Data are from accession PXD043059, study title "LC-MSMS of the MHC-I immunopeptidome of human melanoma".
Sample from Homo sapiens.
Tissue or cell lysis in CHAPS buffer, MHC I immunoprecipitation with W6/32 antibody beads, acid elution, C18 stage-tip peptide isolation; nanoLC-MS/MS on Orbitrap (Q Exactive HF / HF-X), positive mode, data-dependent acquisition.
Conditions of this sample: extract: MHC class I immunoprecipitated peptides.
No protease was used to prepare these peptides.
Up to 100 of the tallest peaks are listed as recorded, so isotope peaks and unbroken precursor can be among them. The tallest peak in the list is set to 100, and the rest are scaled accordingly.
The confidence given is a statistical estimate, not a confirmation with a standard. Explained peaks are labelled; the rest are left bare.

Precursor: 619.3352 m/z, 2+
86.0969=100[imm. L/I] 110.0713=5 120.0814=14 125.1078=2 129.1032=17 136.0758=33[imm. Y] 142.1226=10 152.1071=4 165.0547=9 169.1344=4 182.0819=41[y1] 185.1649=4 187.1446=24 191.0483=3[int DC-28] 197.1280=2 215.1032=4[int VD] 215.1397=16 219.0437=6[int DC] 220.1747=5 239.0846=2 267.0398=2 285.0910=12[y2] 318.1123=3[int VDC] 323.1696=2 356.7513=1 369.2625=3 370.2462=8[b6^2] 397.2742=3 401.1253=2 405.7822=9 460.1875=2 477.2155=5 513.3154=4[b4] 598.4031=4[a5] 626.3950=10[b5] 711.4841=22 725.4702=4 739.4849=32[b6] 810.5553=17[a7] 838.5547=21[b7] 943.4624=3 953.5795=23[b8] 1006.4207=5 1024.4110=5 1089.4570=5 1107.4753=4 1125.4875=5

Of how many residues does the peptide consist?
Peptide length = 10 residues.

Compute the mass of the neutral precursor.
1236.656 Da, obtained as 2 × (m/z − 1.00728).

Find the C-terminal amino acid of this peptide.
Tyrosine (Y)

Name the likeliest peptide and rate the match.
RVKELLVDCY, 99%

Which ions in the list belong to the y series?
y1 and y2.